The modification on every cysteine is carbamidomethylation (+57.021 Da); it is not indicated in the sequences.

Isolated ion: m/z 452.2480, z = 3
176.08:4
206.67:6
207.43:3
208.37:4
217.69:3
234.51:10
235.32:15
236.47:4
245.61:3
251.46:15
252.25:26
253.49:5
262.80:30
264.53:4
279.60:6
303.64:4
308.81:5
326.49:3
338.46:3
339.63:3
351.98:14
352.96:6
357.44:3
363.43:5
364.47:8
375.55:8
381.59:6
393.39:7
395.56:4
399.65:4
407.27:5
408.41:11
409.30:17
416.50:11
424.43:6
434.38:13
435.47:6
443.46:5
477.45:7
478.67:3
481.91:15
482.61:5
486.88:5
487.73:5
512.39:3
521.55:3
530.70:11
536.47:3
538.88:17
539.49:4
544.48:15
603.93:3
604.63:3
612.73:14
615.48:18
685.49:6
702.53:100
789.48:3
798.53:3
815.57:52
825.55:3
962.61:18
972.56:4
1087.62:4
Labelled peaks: y3 (416.50), y4 (544.48), y5 (615.48), y6 (702.53), y6 2+ (351.98), y7 (815.57), y7 2+ (408.41), y8 (962.61), y8 2+ (481.91), y9 2+ (538.88), y10 2+ (612.73), b3 (393.39), y6-NH3 (685.49), y7-NH3 (798.53)
Sequence: MFNFISAQLKR (99%)
Elemental formula: C62H99N17O15S | Calculated monoisotopic mass: 1353.7227 Da | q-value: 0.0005 | Source protein: Cytochrome c oxidase subunit NDUFA4-like (LOC110082606, A0A6J0UCI9) | Taxon: Pogona vitticeps | Order taken from the database: L9-R11

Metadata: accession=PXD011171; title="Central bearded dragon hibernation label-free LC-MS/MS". The biological source of the sample is Pogona vitticeps. Protein digestion was performed with trypsin. Recorded on Orbitrap Fusion Lumos. The fragment scans are low resolution (about ±0.5 m/z).